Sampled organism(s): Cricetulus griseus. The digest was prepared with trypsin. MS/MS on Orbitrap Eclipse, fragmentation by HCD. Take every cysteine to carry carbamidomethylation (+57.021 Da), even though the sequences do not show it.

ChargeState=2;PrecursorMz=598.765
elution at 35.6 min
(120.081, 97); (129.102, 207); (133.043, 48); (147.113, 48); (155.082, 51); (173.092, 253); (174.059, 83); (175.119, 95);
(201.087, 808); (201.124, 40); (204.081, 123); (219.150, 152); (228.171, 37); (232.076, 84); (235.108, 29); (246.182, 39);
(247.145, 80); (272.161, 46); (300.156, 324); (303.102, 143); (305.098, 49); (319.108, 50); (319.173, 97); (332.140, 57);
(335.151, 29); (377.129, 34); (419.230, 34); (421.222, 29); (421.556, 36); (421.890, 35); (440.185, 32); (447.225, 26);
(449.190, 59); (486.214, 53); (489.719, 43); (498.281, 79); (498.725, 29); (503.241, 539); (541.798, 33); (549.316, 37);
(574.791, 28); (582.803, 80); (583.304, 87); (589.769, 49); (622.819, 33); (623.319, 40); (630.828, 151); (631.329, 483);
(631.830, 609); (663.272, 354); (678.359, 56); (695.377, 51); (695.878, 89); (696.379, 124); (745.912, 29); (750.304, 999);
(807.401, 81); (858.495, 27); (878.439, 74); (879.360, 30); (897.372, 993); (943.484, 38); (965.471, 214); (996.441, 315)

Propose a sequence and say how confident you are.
{"AEVFSCPACR": "99%"}

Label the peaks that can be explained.
imm F at 120.081, imm C(cam) at 133.043, a2 at 173.092, y1 at 175.119, b2 at 201.087, int. AC-CO at 204.081, int. VF-CO at 219.150, int. AC at 232.076, int. FS at 235.108, int. VF at 247.145, a3 at 272.161, b3 at 300.156, y5²⁺ at 332.140, y2 at 335.151, a4 at 419.230, y7-H2O²⁺ at 440.185, b4 at 447.225, y7²⁺ at 449.190, y4-NH3 at 486.214, y8-H2O²⁺ at 489.719, y8²⁺ at 498.725, y4 at 503.241, y5 at 663.272, y6 at 750.304, y7-H2O at 879.360, y7 at 897.372, y8 at 996.441

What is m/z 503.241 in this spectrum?
Ion y4 is the peak at m/z 503.241: the last 4 residues (PACR), charge 1+.

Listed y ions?
y1, y2, y4, y5, y6, y7 and y8.

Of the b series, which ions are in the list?
b2, b3 and b4.

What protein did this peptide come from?
E3 ubiquitin-protein ligase UHRF (H671_5g15174, A0A061I1Z0), residues 778 to 787 (not unique: other genes encoding it, 2).